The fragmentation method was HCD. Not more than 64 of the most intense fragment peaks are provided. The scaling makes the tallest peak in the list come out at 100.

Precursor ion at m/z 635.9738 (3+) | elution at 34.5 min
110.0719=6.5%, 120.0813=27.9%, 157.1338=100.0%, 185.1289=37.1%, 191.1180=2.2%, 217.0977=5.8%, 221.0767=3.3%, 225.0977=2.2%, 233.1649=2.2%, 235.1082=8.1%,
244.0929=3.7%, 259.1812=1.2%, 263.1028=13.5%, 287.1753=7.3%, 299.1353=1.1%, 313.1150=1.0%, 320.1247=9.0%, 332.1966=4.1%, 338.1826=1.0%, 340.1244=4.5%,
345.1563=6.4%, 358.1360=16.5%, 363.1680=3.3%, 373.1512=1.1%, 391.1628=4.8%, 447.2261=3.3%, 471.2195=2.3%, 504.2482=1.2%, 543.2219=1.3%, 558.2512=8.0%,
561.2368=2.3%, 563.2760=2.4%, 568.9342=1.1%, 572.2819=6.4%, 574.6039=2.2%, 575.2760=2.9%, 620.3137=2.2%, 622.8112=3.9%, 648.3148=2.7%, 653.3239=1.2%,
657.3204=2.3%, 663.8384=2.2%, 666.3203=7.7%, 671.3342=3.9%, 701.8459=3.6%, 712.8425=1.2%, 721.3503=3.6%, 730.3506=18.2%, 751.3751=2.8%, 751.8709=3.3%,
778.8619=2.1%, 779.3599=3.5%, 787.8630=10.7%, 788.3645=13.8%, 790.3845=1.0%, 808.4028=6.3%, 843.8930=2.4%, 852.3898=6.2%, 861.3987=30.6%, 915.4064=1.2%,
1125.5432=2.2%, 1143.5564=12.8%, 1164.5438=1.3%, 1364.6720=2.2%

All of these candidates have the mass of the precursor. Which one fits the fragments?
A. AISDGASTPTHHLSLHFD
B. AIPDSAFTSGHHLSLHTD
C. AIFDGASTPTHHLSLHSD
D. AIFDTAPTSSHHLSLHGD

The answer is C.

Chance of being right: 0.99
Annotated peaks:
m/z 110.0719: immonium H
m/z 120.0813: immonium F
m/z 157.1338: a2
m/z 185.1289: b2
m/z 221.0767: y2
m/z 225.0977: internal HS
m/z 235.1082: internal FD-CO
m/z 244.0929: internal DGA
m/z 263.1028: internal FD
m/z 320.1247: internal FDG
m/z 332.1966: b3
m/z 338.1826: internal HLS
m/z 340.1244: y3-H2O
m/z 358.1360: y3
m/z 391.1628: internal FDGA
m/z 447.2261: b4
m/z 471.2195: y4
m/z 504.2482: b5
m/z 558.2512: y5
m/z 563.2760: y10-H2O 2+
m/z 572.2819: y10 2+
m/z 574.6039: y16 3+
m/z 575.2760: b6
m/z 622.8112: y11 2+
m/z 653.3239: y6-H2O
m/z 657.3204: y12-H2O 2+
m/z 666.3203: y12 2+
m/z 671.3342: y6
m/z 701.8459: y13 2+
m/z 721.3503: y14-H2O 2+
m/z 730.3506: y14 2+
m/z 778.8619: y15-H2O 2+
m/z 779.3599: y15-H2O 2+ isotope
m/z 787.8630: y15 2+
m/z 788.3645: y15 2+ isotope
m/z 790.3845: y7-H2O
m/z 808.4028: y7
m/z 852.3898: y16-H2O 2+
m/z 861.3987: y16 2+
m/z 1125.5432: y10-H2O
m/z 1143.5564: y10